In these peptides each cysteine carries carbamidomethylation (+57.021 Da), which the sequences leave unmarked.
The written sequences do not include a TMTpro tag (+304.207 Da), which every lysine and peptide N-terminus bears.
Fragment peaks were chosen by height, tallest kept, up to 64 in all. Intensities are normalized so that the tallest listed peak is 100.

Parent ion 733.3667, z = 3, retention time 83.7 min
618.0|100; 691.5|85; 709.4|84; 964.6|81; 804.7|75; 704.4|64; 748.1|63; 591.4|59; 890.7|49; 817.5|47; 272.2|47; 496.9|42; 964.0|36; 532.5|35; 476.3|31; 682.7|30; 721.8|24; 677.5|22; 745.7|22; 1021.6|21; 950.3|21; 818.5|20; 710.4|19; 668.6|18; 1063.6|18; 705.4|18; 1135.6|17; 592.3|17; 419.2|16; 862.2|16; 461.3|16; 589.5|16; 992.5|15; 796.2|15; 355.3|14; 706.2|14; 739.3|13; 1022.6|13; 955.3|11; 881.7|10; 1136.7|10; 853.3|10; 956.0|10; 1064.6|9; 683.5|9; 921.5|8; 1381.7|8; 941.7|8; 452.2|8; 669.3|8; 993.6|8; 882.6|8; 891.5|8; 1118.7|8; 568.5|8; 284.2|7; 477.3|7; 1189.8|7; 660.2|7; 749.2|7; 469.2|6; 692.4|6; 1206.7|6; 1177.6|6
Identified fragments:
272.2 → y2
419.2 → y3
476.3 → y4
591.4 → y5
704.4 → y6
817.5 → y7
964.6 → y8
1021.6 → y9
1135.6 → y10
568.5 → y10++
668.6 → y12++
452.2 → b1
1063.6 → b7
532.5 → b7++
1177.6 → b8
589.5 → b8++
618.0 → b9++
1381.7 → b10
691.5 → b10++
748.1 → b11++
804.7 → b12++
862.2 → b13++
890.7 → b14++
964.0 → b15++
1118.7 → y10-NH3
881.7 → b14-H2O++
955.3 → b15-H2O++
477.3 → y4 13C
592.3 → y5 13C
705.4 → y6 13C
818.5 → y7 13C
1022.6 → y9 13C
1064.6 → b7 13C
1136.7 → y10 13C
ID: M[+15.9949]AQPDAENGFLLDGFPR
Est. probability: 98%
Mods: oxidation on M1; Calculated monoisotopic mass: 2197.0798 Da; Share of listed intensity explained: 69%; Protein: Adenylate kinase (adk, A0A5P2BEU9); Position in protein: 72-88; Protein's organism: Streptomyces venezuelae

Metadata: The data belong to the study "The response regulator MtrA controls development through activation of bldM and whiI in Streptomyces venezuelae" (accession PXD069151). The sample derives from Streptomyces venezuelae. Mycelium from 5-day agar colonies lysed (SDS, French press, boiling), methanol/chloroform precipitated, trypsin digested, TMT16plex (12 channels) labelled, pooled, high-pH reversed-phase fractionated, analysed on Orbitrap Eclipse with RTS. Peptides were generated by digestion with trypsin. Mass spectrometer: Orbitrap Eclipse. Fragmentation method: CID. Fragment m/z values are accurate only to about 0.5.